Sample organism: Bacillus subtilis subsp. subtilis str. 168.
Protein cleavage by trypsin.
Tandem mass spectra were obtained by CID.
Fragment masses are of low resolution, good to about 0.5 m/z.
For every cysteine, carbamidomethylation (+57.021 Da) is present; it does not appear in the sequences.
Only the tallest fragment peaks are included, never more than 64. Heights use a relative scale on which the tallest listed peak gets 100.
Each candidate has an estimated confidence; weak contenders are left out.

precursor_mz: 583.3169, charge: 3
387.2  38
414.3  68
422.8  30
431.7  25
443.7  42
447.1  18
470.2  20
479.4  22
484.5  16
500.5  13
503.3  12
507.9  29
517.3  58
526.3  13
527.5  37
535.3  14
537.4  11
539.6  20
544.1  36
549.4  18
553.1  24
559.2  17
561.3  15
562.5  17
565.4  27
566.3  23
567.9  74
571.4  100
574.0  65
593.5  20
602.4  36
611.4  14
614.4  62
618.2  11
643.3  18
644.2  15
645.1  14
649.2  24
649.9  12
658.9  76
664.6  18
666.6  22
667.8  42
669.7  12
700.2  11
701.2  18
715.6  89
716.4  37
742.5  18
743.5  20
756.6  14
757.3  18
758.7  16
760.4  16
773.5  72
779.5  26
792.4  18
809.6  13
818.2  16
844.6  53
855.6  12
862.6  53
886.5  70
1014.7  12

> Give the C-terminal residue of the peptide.
That is lysine (K).

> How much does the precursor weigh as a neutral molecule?
1746.929 Da, which is the difference m/z − 1.00728 multiplied by 3.

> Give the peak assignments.
b_7 2+ (387.2), y_4 (414.3), b_8 2+ (443.7), b_9 2+ or y_10 2+ (517.3), y_5 (527.5), b_5-H2O (535.3), b_10 2+ (567.9), b_11 2+ (611.4), y_6 (614.4), b_12 2+ (667.8), y_7 (715.6), b_7 (773.5), y_8 (862.6), b_8 (886.5)

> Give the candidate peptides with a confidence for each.
HSQSLYGLFTSIPGLK
Probability: 0.99